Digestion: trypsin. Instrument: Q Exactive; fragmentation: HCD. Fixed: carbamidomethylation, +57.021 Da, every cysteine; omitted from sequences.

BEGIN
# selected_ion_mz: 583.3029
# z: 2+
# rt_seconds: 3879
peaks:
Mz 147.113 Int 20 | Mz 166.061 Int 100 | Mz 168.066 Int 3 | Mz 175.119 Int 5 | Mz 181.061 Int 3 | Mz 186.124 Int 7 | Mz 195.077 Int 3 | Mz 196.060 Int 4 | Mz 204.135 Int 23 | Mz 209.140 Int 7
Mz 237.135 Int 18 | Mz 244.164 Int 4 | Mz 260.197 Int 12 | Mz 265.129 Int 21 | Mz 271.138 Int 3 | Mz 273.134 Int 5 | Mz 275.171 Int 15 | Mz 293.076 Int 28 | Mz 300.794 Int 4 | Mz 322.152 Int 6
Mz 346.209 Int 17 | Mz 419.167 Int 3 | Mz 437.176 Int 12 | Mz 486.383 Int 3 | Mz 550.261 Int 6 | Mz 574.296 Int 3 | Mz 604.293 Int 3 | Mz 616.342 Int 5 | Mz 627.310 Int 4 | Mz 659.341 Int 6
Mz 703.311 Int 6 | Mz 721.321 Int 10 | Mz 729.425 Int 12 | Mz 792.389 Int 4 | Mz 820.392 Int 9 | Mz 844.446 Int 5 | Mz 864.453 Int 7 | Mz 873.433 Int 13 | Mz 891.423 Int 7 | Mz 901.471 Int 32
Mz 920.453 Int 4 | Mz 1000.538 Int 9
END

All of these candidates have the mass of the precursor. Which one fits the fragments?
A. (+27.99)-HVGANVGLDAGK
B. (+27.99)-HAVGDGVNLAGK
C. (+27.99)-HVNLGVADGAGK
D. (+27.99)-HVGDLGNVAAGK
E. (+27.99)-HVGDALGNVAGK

D fits best. Ion types: b and y; matched: 10 for A, 6 for B, 8 for C, 17 for D and 12 for E.

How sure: good
Peak annotations:
147.113,y1
204.135,y2
275.171,y3
346.209,y4
616.342,y7
729.425,y8
844.446,y9
901.471,y10
1000.538,y11
166.061,b1
265.129,b2
322.152,b3
437.176,b4
550.261,b5
721.321,b7
820.392,b8
891.423,b9
186.124,y2-H2O
419.167,b4-H2O
703.311,b7-H2O
237.135,a2
574.296,p-H2O++
271.138,int. GNV